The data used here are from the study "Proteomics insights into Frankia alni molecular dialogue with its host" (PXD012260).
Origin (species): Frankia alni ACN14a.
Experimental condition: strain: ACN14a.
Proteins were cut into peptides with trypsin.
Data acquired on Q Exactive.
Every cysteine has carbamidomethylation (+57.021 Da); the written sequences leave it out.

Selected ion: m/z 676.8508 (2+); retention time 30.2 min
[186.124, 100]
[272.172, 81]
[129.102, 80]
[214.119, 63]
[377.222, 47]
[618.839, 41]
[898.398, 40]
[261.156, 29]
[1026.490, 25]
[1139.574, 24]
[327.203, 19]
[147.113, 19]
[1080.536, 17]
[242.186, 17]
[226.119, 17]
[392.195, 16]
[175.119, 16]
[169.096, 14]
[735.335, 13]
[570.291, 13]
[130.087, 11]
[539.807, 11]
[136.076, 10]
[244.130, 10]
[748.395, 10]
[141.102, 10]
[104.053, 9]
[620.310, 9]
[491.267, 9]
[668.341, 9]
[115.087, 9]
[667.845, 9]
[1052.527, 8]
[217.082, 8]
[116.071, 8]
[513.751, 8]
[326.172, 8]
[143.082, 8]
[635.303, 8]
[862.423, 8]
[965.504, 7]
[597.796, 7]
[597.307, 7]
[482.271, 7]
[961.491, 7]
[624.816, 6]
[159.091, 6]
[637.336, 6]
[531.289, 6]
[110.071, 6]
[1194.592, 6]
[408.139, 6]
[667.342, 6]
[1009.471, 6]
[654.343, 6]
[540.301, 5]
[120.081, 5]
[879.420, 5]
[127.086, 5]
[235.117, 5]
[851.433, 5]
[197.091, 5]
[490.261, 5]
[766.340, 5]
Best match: NVLKYDEVMNK [99%]
Mods: none; Elemental formula: C59H97N15O19S; Monoisotopic mass: 1351.6806 Da; Error: +4.8 ppm; Bonds covered: 9 of 10; Protein: Protein translocase subunit SecA (secA, Q0RR55); Residues: 639-649
Ion assignments: 186.12 = a2; 129.10 = y1-H2O; 214.12 = b2; 898.40 = y7; 261.16 = y2; 1026.49 = y8; 1139.57 = y9; 327.20 = b3; 147.11 = y1; 242.19 = internal LK; 392.20 = y3; 735.34 = y6; 570.29 = y9++; 130.09 = y1-NH3; 136.08 = Imm-Y; 244.13 = y2-NH3; 104.05 = Imm-M; 620.31 = y5; 491.27 = y4; 668.34 = parent-NH3++; 667.85 = parent-H2O++; 513.75 = y8++; 862.42 = b7; 961.49 = b8; 408.14 = internal YDE; 1009.47 = y8-NH3; 197.09 = b2-NH3